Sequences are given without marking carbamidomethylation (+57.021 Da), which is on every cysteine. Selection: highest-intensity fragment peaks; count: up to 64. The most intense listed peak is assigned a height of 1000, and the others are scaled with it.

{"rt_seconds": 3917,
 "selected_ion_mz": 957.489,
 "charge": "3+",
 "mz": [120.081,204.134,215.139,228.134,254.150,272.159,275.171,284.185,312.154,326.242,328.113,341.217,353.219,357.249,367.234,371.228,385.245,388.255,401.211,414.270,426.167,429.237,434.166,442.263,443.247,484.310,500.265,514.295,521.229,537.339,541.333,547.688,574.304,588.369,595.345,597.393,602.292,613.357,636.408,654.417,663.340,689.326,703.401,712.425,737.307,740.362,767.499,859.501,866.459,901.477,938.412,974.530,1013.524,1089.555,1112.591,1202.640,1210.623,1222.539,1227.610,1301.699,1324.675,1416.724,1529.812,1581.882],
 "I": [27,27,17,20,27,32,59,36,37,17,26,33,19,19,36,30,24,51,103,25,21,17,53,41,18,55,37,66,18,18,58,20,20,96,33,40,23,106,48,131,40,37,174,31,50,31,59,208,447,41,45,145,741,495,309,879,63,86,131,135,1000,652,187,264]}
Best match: IVITGLGLCSVFGNDPDVFYDSLLAGK [confident]
Modifications: only the fixed ones
Formula: C131H204N30O40S
Calculated mass: 2869.4572 Da
Intensity explained: 48%
Residues whose order the peaks leave open: I1-I3, T4-G5, C9-D15, S22-L23, G26-K27
Peak identities:
imm(F)	120.081
y2	204.134
internal-IT	215.139
internal-GLG	228.134
internal-ITG-H2O	254.150
internal-ITG	272.159
y3	275.171
internal-PDV	312.154
b3	326.242
internal-DPD	328.113
internal-GLGL	341.217
y4-NH3	371.228
internal-ITGL	385.245
y4	388.255
internal-FYD	426.167
internal-FGND	434.166
b5	484.310
y6	588.369
b6	597.393
b7-H2O	636.408
b7	654.417
y7	703.401
internal-PDVFYD	737.307
b8	767.499
y8	866.459
y9	1013.524
y10	1112.591
y11	1227.610
y12	1324.675

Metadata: Source species: Polytomella sp. SAG 198.80. Sample details: strain: SAG 198.80; material: cells; medium: HBP medium with butyrate (1 gC/L); time: exponential growth phase. Peptides were generated by digestion with trypsin. Source instrument: Q Exactive HF.